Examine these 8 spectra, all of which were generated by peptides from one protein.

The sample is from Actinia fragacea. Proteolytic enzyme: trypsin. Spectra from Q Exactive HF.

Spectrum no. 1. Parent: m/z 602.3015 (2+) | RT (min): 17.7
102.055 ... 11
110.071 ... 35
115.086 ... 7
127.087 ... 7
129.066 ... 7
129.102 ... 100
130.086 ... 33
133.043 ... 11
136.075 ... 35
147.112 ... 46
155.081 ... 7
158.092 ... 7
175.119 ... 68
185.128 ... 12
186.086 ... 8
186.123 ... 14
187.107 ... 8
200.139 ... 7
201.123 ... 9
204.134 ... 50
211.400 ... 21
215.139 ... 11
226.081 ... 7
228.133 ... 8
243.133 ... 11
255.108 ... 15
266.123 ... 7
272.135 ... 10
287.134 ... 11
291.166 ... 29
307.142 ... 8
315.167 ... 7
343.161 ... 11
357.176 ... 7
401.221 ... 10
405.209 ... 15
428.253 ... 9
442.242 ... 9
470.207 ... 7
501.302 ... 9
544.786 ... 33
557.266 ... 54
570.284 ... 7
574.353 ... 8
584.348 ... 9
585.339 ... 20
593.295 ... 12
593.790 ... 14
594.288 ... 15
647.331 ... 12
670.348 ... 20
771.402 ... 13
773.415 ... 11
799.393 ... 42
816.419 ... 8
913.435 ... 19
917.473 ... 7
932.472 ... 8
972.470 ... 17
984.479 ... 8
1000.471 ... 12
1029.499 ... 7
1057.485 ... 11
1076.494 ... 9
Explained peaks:
m/z 147.112: y1 +K
m/z 204.134: y2 +G
m/z 291.166: y3 +S
m/z 405.209: y4 +N
m/z 647.331: y6 +IE
m/z 932.472: y9 +VAD
m/z 544.786: y10(2+) +R
m/z 272.135: b2 +DR
m/z 442.242: b4 +VA
m/z 557.266: b5 +D
m/z 670.348: b6 +I
m/z 799.393: b7 +E
m/z 913.435: b8 +N
m/z 1000.471: b9 +S
m/z 1057.485: b10 +G
m/z 129.102: y1-H2O
m/z 130.086: y1-NH3
m/z 186.123: y2-H2O
m/z 187.107: y2-NH3
m/z 315.167: y6-H2O(2+)
m/z 255.108: b2-NH3
m/z 771.402: a7
m/z 972.470: a9
m/z 1029.499: a10
m/z 593.295: p-H2O(2+)
m/z 593.790: p-NH3(2+)
m/z 215.139: IE-CO internal
m/z 243.133: IE internal
m/z 357.176: IEN internal
m/z 102.055: imm(E)
m/z 594.288: p-NH3(2+) isotope
Suggested sequence: DRVADIENSGK (99%)

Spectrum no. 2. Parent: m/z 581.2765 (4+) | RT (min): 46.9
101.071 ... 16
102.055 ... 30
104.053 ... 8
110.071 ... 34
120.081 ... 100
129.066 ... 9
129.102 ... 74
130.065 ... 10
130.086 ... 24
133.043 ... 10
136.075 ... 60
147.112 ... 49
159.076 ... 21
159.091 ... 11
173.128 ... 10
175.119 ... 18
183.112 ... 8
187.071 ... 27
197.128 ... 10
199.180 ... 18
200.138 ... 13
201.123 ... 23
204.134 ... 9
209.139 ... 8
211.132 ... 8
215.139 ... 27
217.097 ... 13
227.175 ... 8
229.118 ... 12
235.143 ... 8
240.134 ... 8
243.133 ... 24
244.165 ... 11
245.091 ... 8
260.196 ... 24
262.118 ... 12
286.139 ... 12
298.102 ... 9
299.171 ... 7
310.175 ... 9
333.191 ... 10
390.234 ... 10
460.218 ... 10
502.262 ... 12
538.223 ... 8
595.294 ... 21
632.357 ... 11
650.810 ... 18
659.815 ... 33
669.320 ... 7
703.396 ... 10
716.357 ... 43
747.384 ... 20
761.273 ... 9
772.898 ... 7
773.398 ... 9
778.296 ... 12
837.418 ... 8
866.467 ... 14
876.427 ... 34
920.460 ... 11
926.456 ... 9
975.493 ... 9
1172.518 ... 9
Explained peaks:
m/z 147.112: y1 +K
m/z 260.196: y2 +I
m/z 632.357: y5 +KDE
m/z 703.396: y6 +A
m/z 866.467: y7 +Y
m/z 502.262: y8(2+) +H
m/z 595.294: y10(2+) +AD
m/z 659.815: y11(2+) +E
m/z 716.357: y12(2+) +I
m/z 772.898: y13(2+) +L
m/z 837.418: y14(2+) +E
m/z 262.118: b2 +FN
m/z 778.296: b7
m/z 129.102: y1-H2O
m/z 130.086: y1-NH3
m/z 650.810: y11-H2O(2+)
m/z 245.091: b2-NH3
m/z 761.273: b7-NH3
m/z 159.076: AD-CO internal
m/z 187.071: AD internal
m/z 199.180: LI-CO internal
m/z 200.138: AK internal
m/z 215.139: EL-CO internal
m/z 227.175: LI internal
m/z 243.133: EL internal
m/z 101.071: imm(Q)
m/z 102.055: imm(E)
m/z 110.071: imm(H)
m/z 120.081: imm(F)
m/z 136.075: imm(Y)
m/z 773.398: y13(2+) isotope
Suggested sequence: FNSDGQELIEADHYAKDEIK (99%)

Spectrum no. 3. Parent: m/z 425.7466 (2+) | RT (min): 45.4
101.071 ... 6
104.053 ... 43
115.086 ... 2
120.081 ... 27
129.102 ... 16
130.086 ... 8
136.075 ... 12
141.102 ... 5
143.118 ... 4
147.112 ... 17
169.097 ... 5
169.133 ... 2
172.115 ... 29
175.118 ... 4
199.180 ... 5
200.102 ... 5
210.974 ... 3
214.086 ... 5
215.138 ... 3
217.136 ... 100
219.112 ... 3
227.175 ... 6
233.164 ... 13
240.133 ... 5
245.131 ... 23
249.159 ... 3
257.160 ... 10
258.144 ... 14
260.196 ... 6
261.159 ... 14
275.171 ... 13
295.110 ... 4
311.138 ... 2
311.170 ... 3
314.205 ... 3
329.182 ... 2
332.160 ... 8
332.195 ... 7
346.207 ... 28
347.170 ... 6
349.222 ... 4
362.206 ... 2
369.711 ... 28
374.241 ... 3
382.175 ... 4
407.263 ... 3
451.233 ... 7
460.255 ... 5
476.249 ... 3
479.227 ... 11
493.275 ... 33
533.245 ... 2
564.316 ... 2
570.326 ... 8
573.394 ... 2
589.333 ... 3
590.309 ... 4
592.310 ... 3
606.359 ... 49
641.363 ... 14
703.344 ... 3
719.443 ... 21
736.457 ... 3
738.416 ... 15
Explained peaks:
m/z 147.112: y1 +K
m/z 275.171: y2 +Q
m/z 346.207: y3 +A
m/z 493.275: y4 +F
m/z 606.359: y5 +L
m/z 719.443: y6 +L
m/z 245.131: b2 +ML
m/z 129.102: y1-H2O
m/z 130.086: y1-NH3
m/z 257.160: y2-H2O
m/z 258.144: y2-NH3
m/z 329.182: y3-NH3
m/z 476.249: y4-NH3
m/z 589.333: y5-NH3
m/z 217.136: a2
m/z 199.180: LL-CO internal
m/z 200.102: AQ internal
m/z 219.112: FA internal
m/z 227.175: LL internal
m/z 233.164: LF-CO internal
m/z 261.159: LF internal
m/z 332.195: LFA internal
m/z 347.170: FAQ internal
m/z 374.241: LLF internal
m/z 460.255: LFAQ internal
m/z 101.071: imm(Q)
m/z 104.053: imm(M)
m/z 120.081: imm(F)
Suggested sequence: MLLFAQK (99%)
Likely interfering peptide: IPAYFIK [z=2] - y2 260.196, y3 407.263, y4 570.326, b5 592.310, y5 641.363, y6 738.416

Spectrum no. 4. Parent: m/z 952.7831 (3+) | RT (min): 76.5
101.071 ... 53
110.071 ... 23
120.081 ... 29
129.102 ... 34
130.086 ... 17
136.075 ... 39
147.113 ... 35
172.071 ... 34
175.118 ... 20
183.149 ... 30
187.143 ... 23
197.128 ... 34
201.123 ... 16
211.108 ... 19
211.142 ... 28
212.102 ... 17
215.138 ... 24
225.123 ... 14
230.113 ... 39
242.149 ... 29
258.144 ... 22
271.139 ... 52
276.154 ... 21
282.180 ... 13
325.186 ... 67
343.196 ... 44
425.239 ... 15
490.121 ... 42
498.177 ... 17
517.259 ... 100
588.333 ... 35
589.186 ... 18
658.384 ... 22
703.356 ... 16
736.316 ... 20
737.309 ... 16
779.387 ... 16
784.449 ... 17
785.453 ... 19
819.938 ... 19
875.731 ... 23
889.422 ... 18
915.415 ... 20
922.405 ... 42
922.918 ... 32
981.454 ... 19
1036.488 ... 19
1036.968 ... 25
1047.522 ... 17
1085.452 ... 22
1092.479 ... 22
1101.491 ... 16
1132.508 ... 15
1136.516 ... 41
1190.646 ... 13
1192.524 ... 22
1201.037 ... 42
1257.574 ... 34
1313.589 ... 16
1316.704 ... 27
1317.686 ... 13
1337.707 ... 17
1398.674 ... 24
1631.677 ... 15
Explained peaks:
m/z 147.113: y1 +K
m/z 276.154: y2 +E
m/z 588.333: y5 +ALQ
m/z 703.356: y6 +D
m/z 889.422: y8 +DA
m/z 1036.488: y9 +F
m/z 922.405: y16(2+)
m/z 1036.968: y18(2+) +TQ
m/z 1136.516: y20(2+) +AQ
m/z 1201.037: y21(2+) +E
m/z 1257.574: y22(2+) +L
m/z 215.138: b2 +IT
m/z 343.196: b3 +Q
m/z 129.102: y1-H2O
m/z 130.086: y1-NH3
m/z 258.144: y2-H2O
m/z 736.316: y13-NH3(2+)
m/z 1092.479: y19-NH3(2+)
m/z 1192.524: y21-NH3(2+)
m/z 197.128: b2-H2O
m/z 325.186: b3-H2O
m/z 187.143: a2
m/z 101.071: imm(Q)
m/z 110.071: imm(H)
m/z 120.081: imm(F)
Suggested sequence: ITQLEAQTQHFAEEGHFDADALQEK (99%)

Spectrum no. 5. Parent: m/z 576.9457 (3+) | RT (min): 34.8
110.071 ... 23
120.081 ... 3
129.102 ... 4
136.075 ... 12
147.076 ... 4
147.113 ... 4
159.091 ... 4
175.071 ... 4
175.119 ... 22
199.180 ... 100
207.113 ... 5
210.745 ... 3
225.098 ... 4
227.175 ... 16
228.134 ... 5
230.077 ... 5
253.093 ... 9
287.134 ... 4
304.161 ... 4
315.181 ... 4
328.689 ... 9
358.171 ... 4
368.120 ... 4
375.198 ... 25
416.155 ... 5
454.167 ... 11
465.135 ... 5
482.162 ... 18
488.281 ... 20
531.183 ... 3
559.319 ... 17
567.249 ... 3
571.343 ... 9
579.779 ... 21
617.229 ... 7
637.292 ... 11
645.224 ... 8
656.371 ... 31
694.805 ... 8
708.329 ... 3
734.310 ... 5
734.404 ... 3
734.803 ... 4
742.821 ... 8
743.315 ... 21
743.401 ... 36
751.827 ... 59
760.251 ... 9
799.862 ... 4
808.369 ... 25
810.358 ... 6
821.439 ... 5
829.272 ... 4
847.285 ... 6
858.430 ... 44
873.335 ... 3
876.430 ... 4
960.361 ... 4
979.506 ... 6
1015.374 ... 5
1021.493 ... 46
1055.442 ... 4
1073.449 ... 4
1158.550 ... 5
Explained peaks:
m/z 175.119: y1 +R
m/z 304.161: y2 +E
m/z 375.198: y3 +A
m/z 488.281: y4 +I
m/z 559.319: y5 +A
m/z 656.371: y6 +P
m/z 328.689: y6(2+)
m/z 743.401: y7 +S
m/z 858.430: y8 +D
m/z 1021.493: y9 +Y
m/z 1158.550: y10 +H
m/z 579.779: y10(2+)
m/z 637.292: y11(2+) +D
m/z 694.805: y12(2+) +D
m/z 751.827: y13(2+) +N
m/z 808.369: y14(2+) +I
m/z 227.175: b2 +LI
m/z 708.329: b6
m/z 1073.449: b9 +YDS
m/z 287.134: y2-NH3
m/z 358.171: y3-NH3
m/z 742.821: y13-H2O(2+)
m/z 743.315: y13-NH3(2+)
m/z 799.862: y14-NH3(2+)
m/z 1055.442: b9-H2O
m/z 199.180: a2
m/z 225.098: DH-CO internal
m/z 228.134: IN internal
m/z 230.077: ND internal
m/z 253.093: DH internal
m/z 368.120: DDH internal
m/z 416.155: DHY internal
m/z 482.162: NDDH internal
m/z 531.183: DDHY internal
m/z 110.071: imm(H)
m/z 136.075: imm(Y)
Suggested sequence: LINDDHYDSPAIAER (99%)
Likely interfering peptide: SSGTSYPDVLK [z=2] - y1 147.113, b2 175.071, y5 571.343, y6 734.404, y7 821.439, y9 979.506

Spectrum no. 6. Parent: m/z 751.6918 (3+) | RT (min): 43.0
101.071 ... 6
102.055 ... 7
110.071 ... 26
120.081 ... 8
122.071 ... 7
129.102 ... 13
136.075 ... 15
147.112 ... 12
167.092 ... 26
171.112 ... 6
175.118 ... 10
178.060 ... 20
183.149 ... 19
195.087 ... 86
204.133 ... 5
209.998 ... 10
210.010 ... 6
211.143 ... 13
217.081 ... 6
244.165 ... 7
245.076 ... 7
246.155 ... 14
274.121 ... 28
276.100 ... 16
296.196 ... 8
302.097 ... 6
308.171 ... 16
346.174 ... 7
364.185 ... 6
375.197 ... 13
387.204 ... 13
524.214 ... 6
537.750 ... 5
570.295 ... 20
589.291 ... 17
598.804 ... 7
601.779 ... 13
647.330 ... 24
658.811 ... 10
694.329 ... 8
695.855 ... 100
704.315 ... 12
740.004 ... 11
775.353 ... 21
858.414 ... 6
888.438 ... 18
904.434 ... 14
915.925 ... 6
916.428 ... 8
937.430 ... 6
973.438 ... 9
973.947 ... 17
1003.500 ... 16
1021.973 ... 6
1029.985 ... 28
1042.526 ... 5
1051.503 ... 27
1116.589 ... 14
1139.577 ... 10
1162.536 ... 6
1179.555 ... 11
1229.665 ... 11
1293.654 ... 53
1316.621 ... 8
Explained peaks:
m/z 175.118: y1 +R
m/z 246.155: y2 +A
m/z 375.197: y3 +E
m/z 589.291: y5 +VD
m/z 704.315: y6 +D
m/z 775.353: y7 +A
m/z 888.438: y8 +L
m/z 1051.503: y9 +Y
m/z 1179.555: y10 +Q
m/z 1316.621: y11 +H
m/z 658.811: y11(2+)
m/z 694.329: y12(2+) +A
m/z 858.414: y15(2+) +SLQ
m/z 915.925: y16(2+) +D
m/z 973.438: y17(2+) +D
m/z 1029.985: y18(2+) +L
m/z 195.087: b2 +GH
m/z 308.171: b3 +L
m/z 937.430: b9
m/z 537.750: b10(2+) +H
m/z 601.779: b11(2+) +Q
m/z 1162.536: y10-NH3
m/z 167.092: a2
m/z 217.081: DE-CO internal
m/z 245.076: DE internal
m/z 101.071: imm(Q)
m/z 102.055: imm(E)
m/z 110.071: imm(H)
m/z 136.075: imm(Y)
m/z 916.428: y16(2+) isotope
m/z 973.947: y17(2+) isotope
Suggested sequence: GHLDDSLQAHQYLADVDEAR (99%)

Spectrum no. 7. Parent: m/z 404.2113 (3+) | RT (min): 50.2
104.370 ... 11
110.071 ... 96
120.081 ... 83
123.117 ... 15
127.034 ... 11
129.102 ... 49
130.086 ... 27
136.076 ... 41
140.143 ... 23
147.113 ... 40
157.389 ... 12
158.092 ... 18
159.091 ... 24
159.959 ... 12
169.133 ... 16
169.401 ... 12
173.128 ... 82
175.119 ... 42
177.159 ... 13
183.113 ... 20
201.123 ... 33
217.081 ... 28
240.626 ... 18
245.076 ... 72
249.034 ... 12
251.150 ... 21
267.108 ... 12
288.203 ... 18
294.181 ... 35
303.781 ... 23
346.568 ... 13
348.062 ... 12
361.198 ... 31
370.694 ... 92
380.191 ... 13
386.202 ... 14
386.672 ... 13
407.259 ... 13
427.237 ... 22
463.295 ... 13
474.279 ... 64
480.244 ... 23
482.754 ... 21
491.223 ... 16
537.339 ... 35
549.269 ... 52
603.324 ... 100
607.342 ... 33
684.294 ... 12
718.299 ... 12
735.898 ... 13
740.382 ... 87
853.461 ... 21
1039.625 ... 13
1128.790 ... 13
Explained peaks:
m/z 175.119: y1 +R
m/z 361.198: y2 +W
m/z 474.279: y3 +L
m/z 603.324: y4 +E
m/z 740.382: y5 +H
m/z 370.694: y5(2+)
m/z 853.461: y6 +L
m/z 427.237: y6(2+)
m/z 549.269: y8(2+) +DE
m/z 158.092: y1-NH3
m/z 482.754: y7-H2O(2+)
m/z 201.123: a2
m/z 217.081: DE-CO internal
m/z 245.076: DE internal
m/z 251.150: LH internal
m/z 267.108: HE internal
m/z 380.191: ELH internal
m/z 110.071: imm(H)
m/z 159.091: imm(W)
Suggested sequence: LDELHELWR (99%)

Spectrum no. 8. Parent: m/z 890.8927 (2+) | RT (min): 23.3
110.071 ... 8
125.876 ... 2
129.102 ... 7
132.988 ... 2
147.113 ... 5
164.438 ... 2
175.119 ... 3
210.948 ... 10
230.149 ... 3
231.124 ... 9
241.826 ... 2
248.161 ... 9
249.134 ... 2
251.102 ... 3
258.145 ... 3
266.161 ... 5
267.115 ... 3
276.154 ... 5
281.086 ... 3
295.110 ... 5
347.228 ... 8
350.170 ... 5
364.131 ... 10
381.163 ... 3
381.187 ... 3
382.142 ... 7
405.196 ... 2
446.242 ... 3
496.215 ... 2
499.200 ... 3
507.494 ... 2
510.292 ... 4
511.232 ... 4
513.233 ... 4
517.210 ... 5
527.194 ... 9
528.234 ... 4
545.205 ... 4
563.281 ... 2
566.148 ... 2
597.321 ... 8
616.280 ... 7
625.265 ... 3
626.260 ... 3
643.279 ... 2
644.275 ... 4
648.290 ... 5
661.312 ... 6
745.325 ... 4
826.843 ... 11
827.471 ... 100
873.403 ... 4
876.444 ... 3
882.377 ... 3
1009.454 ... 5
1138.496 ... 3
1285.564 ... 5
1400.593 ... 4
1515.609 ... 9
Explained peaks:
m/z 147.113: y1 +K
m/z 276.154: y2 +E
m/z 405.196: y3 +E
m/z 661.312: y6 +GAQ
m/z 1009.454: y9 +NSF
m/z 1138.496: y10 +E
m/z 1285.564: y11 +F
m/z 1400.593: y12 +D
m/z 1515.609: y13 +D
m/z 826.843: y14(2+) +H
m/z 266.161: b2 +KH
m/z 381.187: b3 +D
m/z 496.215: b4 +D
m/z 643.279: b5 +F
m/z 129.102: y1-H2O
m/z 258.145: y2-H2O
m/z 249.134: b2-NH3
m/z 625.265: b5-H2O
m/z 626.260: b5-NH3
m/z 882.377: p-NH3(2+)
m/z 110.071: imm(H)
Suggested sequence: KHDDFENSFGAQEEK (99%)

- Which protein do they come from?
  Spectrin alpha chain, non-erythrocytic 1-like (LOC116308157, A0A6P8J9G7, Actinia tenebrosa).